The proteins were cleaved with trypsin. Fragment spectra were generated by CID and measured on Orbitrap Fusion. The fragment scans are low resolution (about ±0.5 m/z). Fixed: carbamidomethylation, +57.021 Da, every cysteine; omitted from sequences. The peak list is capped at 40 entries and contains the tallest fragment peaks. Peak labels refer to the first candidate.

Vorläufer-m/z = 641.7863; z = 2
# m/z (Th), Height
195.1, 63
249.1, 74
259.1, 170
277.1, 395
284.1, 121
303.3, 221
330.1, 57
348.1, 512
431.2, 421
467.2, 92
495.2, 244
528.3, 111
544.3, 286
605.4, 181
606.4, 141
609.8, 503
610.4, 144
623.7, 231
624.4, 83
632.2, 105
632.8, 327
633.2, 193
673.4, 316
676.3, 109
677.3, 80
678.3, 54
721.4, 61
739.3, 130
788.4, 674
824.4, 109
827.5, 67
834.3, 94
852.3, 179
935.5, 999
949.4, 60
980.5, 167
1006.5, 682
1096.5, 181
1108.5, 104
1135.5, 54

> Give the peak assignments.
303.3 -> y2 +QR | 431.2 -> y3 +Q | 544.3 -> y4 +L | 673.4 -> y5 +E | 788.4 -> y6 +D | 935.5 -> y7 +F | 1006.5 -> y8 +A | 1135.5 -> y9 +E | 277.1 -> b2 +M[+15.9949]E | 348.1 -> b3 +A | 495.2 -> b4 +F | 739.3 -> b6 +DE | 852.3 -> b7 +L | 980.5 -> b8 +Q | 1108.5 -> b9 +Q | 259.1 -> b2-H2O | 330.1 -> b3-H2O | 721.4 -> b6-H2O | 834.3 -> b7-H2O | 249.1 -> a2 | 467.2 -> a4 | 824.4 -> a7 | 632.8 -> prec-H2O++

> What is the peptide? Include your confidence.
M[+15.9949]EAFDELQQR (99%)

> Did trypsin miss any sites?
The peptide contains none.